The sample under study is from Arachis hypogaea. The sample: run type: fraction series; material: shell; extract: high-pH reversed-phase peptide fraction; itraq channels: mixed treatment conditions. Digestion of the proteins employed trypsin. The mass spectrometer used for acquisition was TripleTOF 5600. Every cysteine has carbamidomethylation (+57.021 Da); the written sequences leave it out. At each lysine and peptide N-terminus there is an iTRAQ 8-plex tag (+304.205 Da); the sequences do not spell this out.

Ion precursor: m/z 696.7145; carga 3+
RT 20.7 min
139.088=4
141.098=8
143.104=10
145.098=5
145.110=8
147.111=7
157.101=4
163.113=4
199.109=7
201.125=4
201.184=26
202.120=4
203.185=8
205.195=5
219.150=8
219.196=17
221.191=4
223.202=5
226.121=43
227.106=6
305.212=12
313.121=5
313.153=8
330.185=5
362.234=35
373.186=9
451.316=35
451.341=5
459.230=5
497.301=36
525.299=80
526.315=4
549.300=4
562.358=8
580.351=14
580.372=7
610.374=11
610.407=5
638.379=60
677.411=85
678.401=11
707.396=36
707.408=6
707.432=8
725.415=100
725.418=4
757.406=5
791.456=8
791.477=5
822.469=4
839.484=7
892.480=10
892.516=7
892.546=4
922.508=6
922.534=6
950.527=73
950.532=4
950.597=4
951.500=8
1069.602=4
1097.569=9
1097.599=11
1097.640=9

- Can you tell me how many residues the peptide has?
  It has 13 residues.

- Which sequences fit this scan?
    GYISPQFVTNPEK | 0.99

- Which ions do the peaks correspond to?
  [(201.125, "int IS"), (226.121, "int PQ"), (305.212, "tag ion"), (313.153, "int SPQ"), (362.234, "b1"), (373.186, "int PQF"), (451.316, "y1"), (497.301, "a2"), (525.299, "b2"), (562.358, "y2-H2O"), (580.351, "y2"), (638.379, "b3"), (677.411, "y3"), (707.408, "b4-H2O"), (725.415, "b4"), (791.456, "y4"), (822.469, "b5"), (892.516, "y5"), (922.534, "a6"), (950.527, "b6"), (1069.602, "a7"), (1097.599, "b7")]

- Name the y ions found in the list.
  y1, y2, y3, y4 and y5.